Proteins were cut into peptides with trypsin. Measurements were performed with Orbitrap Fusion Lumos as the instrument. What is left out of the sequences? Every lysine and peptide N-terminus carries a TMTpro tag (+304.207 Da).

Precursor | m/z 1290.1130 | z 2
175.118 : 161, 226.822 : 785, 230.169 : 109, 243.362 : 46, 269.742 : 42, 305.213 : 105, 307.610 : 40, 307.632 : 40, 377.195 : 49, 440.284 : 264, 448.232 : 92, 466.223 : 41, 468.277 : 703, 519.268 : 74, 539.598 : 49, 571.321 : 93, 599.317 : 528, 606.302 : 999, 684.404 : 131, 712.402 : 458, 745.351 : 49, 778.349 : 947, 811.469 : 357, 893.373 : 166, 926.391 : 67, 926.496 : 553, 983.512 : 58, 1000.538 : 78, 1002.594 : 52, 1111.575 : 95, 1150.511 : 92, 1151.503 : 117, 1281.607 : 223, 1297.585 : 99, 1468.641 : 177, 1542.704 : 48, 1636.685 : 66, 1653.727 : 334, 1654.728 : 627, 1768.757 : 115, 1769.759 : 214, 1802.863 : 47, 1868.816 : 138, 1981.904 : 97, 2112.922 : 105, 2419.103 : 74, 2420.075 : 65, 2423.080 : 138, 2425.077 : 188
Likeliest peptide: YMLVDGQGNFGSIDGDSAAAMR (high)
Backbone bonds with an ion: 16 of 21
Precursor neutral mass: 2578.211 Da
Fragment assignments: 175.118 is y1 | 305.213 is whole tag | 377.195 is y3 | 440.284 is a1 | 448.232 is y4 | 468.277 is b1 | 519.268 is y5 | 571.321 is a2 | 599.317 is b2 | 606.302 is y6 | 684.404 is a3 | 712.402 is b3 | 778.349 is y8 | 811.469 is b4 | 893.373 is y9 | 926.496 is b5 | 983.512 is b6 | 1111.575 is b7 | 1150.511 is y12 | 1281.607 is prec-NH3++ | 1297.585 is y13 | 1468.641 is y15 | 1636.685 is y17-NH3 | 1653.727 is y17 | 1654.728 is y17 iso1 | 1768.757 is y18 | 1769.759 is y18 iso1